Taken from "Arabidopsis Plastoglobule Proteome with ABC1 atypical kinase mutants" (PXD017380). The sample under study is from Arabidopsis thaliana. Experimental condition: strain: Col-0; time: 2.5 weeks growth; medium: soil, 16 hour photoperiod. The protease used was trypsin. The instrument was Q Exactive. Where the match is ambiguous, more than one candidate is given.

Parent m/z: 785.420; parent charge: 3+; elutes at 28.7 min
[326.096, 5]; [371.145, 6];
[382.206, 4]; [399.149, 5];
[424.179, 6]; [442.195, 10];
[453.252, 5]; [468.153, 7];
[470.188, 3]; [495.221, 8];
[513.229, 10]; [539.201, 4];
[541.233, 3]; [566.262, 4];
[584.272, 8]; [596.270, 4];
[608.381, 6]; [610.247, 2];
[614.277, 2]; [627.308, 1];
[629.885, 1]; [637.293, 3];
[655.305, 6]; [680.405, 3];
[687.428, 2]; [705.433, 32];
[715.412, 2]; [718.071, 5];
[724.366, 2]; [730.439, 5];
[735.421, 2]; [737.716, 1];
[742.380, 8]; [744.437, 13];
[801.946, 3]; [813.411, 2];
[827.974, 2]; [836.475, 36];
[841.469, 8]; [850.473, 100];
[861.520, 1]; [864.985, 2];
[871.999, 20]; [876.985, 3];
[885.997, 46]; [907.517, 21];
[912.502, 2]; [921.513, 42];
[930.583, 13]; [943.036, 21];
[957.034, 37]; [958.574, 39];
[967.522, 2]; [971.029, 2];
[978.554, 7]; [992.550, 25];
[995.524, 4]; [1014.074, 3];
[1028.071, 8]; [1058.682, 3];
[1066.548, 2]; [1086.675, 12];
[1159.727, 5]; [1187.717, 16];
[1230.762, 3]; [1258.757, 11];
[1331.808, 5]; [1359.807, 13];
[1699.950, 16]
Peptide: DSPAAAAAPDGATATKPK[+27.9949]PPPIGPK (80%); alternatively DSPAAAAAPDGATATK[+27.9949]PKPPPIGPK (5%)
The site of the modification is ambiguous.
Interpreted peaks (first sequence): 424.18 b5-H2O+ | 442.20 b5+ | 495.22 b6-H2O+ | 513.23 b6+ | 566.26 b7-H2O+ | 584.27 b7+ | 608.38 y6+ | 627.31 a8+ | 629.89 y12++ | 637.29 b8-H2O+ | 655.31 b8+ | 680.41 y13++ | 705.43 y7+ | 718.07 y23+++ | 735.42 y15-H2O++ | 744.44 y15++ | 801.95 y16++ | 841.47 y17-H2O++ | 850.47 y17++ | 861.52 y8+ | 876.99 y18-H2O++ | 886.00 y18++ | 912.50 y19-H2O++ | 921.51 y19++ | 957.03 y20++ | 958.57 y9+ | 992.55 y21++ | 1028.07 y22++ | 1086.68 y10+ | 1187.72 y11+ | 1258.76 y12+ | 1359.81 y13+ | 1699.95 y17+